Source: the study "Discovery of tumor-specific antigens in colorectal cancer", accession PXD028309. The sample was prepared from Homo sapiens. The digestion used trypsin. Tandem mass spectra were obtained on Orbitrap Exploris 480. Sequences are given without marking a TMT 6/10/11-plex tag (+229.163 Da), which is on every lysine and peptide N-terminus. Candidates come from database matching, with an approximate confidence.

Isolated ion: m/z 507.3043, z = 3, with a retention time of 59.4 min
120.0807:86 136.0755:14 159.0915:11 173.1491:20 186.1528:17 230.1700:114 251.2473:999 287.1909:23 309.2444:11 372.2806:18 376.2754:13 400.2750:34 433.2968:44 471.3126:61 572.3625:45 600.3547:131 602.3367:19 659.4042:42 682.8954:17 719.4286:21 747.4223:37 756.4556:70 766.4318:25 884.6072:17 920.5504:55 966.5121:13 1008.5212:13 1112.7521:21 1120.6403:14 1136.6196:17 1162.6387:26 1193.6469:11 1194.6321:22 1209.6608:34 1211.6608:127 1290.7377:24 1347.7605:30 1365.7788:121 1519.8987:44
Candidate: GIAEFPSRGK
Confidence in the match: 0.99
Calculated monoisotopic mass: 1518.8924 Da; Mass error: -0.9 ppm; Share of listed intensity explained: 35%; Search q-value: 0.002; Protein: Fibrinogen alpha chain (FGA, P02671); Cleavage: one end was not made by the enzyme
Fragment assignments:
376.2754 y1
433.2968 y2
920.5504 y6
1120.6403 y8
287.1909 b1
400.2750 b2
471.3126 b3
600.3547 b4
747.4223 b5
659.4042 y4-NH3
756.4556 y5-NH3
372.2806 a2
572.3625 a4
719.4286 a5
1519.8987 precursor
120.0807 imm(F)
230.1700 whole tag